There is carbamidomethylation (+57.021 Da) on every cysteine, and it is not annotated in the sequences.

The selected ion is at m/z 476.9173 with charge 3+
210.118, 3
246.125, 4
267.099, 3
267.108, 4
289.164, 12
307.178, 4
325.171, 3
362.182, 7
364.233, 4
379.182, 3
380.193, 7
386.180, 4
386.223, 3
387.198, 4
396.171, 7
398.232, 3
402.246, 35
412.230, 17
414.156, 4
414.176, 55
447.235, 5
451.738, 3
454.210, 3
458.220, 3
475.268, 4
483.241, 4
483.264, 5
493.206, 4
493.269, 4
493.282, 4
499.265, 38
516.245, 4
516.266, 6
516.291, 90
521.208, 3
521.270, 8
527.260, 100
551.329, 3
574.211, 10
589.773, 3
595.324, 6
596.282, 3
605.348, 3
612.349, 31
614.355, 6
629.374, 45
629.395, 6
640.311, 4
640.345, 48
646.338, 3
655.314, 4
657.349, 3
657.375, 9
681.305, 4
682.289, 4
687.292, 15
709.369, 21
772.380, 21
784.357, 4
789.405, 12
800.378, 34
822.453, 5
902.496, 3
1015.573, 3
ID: FEHILCLNLNR (prob. 99%)
Modifications: only the fixed ones; Chemical formula: C63H101N19O17S; Monoisotopic mass: 1427.7344 Da; Precursor error: -3.0 ppm; Share of listed intensity explained: 71%; Backbone bonds with an ion: 7 of 10; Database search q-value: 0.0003; Observed mass: 1427.730 Da
Assignments:
210.118, 3 <none>
246.125, 4 <none>
267.099, 3 <none>
267.108, 4 <int(EH)>
289.164, 12 <y(2)>
307.178, 4 <none>
325.171, 3 <none>
362.182, 7 <int(EHI-H2O)>
364.233, 4 <int(HIL)>
379.182, 3 <none>
380.193, 7 <int(EHI)>
386.180, 4 <a(3)>
386.223, 3 <none>
387.198, 4 <none>
396.171, 7 <b(3)-H2O>
398.232, 3 <none>
402.246, 35 <y(3)>
412.230, 17 <none>
414.156, 4 <none>
414.176, 55 <b(3)>
447.235, 5 <none>
451.738, 3 <none>
454.210, 3 <none>
458.220, 3 <none>
475.268, 4 <none>
483.241, 4 <none>
483.264, 5 <none>
493.206, 4 <none>
493.269, 4 <none>
493.282, 4 <none>
499.265, 38 <y(4)-NH3>
516.245, 4 <none>
516.266, 6 <none>
516.291, 90 <y(4)>
521.208, 3 <none>
521.270, 8 <none>
527.260, 100 <b(4)>
551.329, 3 <none>
574.211, 10 <none>
589.773, 3 <none>
595.324, 6 <none>
596.282, 3 <none>
605.348, 3 <none>
612.349, 31 <y(5)-NH3>
614.355, 6 <none>
629.374, 45 <y(5)>
629.395, 6 <none>
640.311, 4 <none>
640.345, 48 <b(5)>
646.338, 3 <none>
655.314, 4 <none>
657.349, 3 <none>
657.375, 9 <none>
681.305, 4 <none>
682.289, 4 <none>
687.292, 15 <none>
709.369, 21 <none>
772.380, 21 <y(6)-NH3>
784.357, 4 <none>
789.405, 12 <y(6)>
800.378, 34 <b(6)>
822.453, 5 <none>
902.496, 3 <y(7)>
1015.573, 3 <y(8)>

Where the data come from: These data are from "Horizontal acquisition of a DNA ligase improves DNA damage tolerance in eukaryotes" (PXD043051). This one is from Adineta vaga. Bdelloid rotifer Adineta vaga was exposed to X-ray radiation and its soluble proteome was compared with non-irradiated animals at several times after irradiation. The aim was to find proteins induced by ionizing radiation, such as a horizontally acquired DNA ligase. Recorded for this sample: material: whole animal soluble protein extract. The digest was prepared with trypsin. The instrument used was timsTOF Pro.